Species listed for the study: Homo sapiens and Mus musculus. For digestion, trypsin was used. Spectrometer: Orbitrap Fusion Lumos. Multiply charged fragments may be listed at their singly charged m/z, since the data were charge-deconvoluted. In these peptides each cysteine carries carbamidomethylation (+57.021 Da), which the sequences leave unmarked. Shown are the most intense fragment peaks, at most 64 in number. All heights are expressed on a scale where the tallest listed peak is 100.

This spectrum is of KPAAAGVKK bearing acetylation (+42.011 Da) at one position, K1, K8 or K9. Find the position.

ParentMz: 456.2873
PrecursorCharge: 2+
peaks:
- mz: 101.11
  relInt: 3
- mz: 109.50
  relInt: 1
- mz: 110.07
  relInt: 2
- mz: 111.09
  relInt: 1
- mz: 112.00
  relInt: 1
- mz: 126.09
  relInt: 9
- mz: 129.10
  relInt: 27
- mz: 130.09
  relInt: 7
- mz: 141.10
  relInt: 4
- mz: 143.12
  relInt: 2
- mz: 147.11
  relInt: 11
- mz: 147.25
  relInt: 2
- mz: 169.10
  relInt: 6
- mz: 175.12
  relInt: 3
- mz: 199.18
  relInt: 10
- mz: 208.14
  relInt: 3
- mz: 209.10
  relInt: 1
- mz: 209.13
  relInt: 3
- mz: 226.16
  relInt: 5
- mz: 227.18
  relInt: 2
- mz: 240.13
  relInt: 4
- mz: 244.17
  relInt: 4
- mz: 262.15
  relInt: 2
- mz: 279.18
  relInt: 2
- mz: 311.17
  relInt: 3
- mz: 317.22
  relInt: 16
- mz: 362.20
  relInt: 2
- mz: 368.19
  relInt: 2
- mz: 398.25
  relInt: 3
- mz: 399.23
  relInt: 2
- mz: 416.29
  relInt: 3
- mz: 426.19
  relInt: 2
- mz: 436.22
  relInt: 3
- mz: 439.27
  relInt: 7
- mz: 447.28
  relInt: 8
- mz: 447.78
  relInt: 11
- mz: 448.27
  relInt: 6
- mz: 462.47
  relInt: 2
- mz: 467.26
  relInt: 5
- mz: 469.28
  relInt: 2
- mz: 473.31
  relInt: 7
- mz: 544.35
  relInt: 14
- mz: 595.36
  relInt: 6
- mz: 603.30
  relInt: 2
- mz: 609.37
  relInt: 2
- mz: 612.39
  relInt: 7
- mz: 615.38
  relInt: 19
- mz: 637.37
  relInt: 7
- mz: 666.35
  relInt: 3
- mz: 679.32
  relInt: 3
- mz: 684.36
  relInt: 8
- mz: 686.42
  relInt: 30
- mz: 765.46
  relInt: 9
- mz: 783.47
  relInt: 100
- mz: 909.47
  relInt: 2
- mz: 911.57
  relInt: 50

So it is K8: KPAAAGVK(ac)K. Checked against y1 at 147.11 and b8 at 765.46: K8 fits, no fit for K9. y6 at 615.38, y7 at 686.42 and y8 at 783.47 can be explained by K8 but not by K1.

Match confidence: 0.90
Interpreted peaks:
101.11 → a1
126.09 → imm K(ac)-NH3
129.10 → y1-H2O
130.09 → y1-NH3
141.10 → int PA-CO
143.12 → imm K(ac)
147.11 → y1
169.10 → int PA
208.14 → b2-H2O
209.13 → b2-NH3
226.16 → b2
240.13 → b6-NH3++
279.18 → b3-H2O
311.17 → int PAAA
317.22 → y2
368.19 → int PAAAG
416.29 → y3
439.27 → b5
447.28 → precursor-H2O++
447.78 → precursor-NH3++
467.26 → int PAAAGV
473.31 → y4
544.35 → y5
595.36 → b7
615.38 → y6
686.42 → y7
765.46 → b8
783.47 → y8
911.57 → precursor